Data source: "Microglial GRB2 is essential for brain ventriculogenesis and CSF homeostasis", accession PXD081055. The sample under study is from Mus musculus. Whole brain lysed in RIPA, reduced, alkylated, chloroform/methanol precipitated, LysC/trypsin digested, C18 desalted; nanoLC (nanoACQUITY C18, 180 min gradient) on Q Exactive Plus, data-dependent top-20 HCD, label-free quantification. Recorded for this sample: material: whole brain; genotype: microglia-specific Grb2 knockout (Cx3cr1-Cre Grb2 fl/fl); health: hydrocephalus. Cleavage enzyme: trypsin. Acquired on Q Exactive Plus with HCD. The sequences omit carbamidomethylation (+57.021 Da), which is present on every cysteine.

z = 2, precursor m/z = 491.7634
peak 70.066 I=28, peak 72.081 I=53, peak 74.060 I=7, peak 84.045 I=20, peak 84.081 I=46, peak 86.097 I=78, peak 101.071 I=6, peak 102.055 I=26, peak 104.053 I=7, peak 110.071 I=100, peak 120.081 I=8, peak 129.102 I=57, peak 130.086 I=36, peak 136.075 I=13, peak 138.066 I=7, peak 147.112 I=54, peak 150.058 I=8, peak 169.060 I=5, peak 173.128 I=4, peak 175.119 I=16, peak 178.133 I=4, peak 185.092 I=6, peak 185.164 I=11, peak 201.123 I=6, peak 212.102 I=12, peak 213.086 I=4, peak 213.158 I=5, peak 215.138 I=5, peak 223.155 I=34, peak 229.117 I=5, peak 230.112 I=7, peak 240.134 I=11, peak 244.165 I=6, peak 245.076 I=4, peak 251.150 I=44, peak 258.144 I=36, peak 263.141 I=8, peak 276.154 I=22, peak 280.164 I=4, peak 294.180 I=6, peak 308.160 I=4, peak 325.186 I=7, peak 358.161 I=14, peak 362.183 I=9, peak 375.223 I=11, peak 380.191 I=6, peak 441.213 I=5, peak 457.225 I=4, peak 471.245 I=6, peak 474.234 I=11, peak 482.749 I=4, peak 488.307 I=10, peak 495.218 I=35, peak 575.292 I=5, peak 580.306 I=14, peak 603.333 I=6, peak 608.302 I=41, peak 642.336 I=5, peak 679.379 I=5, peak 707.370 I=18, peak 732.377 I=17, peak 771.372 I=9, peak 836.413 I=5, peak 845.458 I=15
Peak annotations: 147.112 = y1 +K, 276.154 = y2 +E, 375.223 = y3 +V, 488.307 = y4 +I, 603.333 = y5 +D, 732.377 = y6 +E, 845.458 = y7 +L, 251.150 = b2 +HL, 380.191 = b3 +E, 495.218 = b4 +D, 608.302 = b5 +I, 707.370 = b6 +V, 836.413 = b7 +E, 129.102 = y1-H2O, 130.086 = y1-NH3, 258.144 = y2-H2O, 362.183 = b3-H2O, 223.155 = a2, 580.306 = a5, 679.379 = a6, 185.164 = int(IV-CO), 201.123 = int(DI-CO), 213.158 = int(IV), 229.117 = int(DI), 245.076 = int(ED), 358.161 = int(LED), 457.225 = int(EDIV), 471.245 = int(LEDI), 72.081 = imm V, 84.045 = imm E-H2O, 84.081 = imm K-NH3, 86.097 = imm L/I, 102.055 = imm E, 110.071 = imm H
First choice: HLEDIVEK - 0.99
Mods: none
Elemental formula: C43H71N11O15
Matched intensity: 79%
Protein's organism: Mus musculus
Measured neutral mass: 981.512 Da